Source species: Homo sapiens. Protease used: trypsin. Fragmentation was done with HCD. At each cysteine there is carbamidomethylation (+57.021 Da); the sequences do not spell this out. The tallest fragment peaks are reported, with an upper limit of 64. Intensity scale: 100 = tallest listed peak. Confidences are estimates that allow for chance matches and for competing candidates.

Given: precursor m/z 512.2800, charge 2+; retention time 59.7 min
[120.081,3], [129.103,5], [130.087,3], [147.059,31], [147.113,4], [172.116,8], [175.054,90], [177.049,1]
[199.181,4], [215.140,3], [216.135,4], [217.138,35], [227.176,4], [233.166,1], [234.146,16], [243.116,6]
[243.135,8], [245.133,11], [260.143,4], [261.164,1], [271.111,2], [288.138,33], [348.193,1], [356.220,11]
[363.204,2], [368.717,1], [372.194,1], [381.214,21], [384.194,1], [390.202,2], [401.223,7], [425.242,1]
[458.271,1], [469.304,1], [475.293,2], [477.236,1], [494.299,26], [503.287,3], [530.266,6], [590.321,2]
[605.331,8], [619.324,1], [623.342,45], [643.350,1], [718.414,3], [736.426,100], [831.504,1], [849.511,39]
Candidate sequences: {"[+43.0058]-MILELFSK": "secure, 99%"}
Theoretical neutral mass: 1022.5471 Da
Error: -1.6 ppm
Share of listed intensity explained: 87%
Backbone bonds with an ion: 7 of 7
Protein match: Glutathione S-transferase omega-1 (GSTO1, P78417)
Position in protein: 115-122
Measured neutral mass: 1022.545 Da
Explained peaks:
- 147.113: y1
- 234.146: y2
- 381.214: y3
- 494.299: y4
- 623.342: y5
- 736.426: y6
- 368.717: y6^2
- 849.511: y7
- 175.054: b1
- 288.138: b2
- 401.223: b3
- 530.266: b4
- 643.350: b5
- 129.103: y1-18
- 130.087: y1-17
- 216.135: y2-18
- 363.204: y3-18
- 605.331: y5-18
- 718.414: y6-18
- 831.504: y7-18
- 147.059: a1
- 260.143: a2
- 199.181: int IL-28
- 215.140: int LE-28
- 227.176: int IL
- 243.135: int LE
- 348.193: int LFS
- 356.220: int ILE
- 372.194: int ELF-18
- 390.202: int ELF
- 469.304: int ILEL
- 477.236: int ELFS
- 503.287: int LELF
- 120.081: Imm-F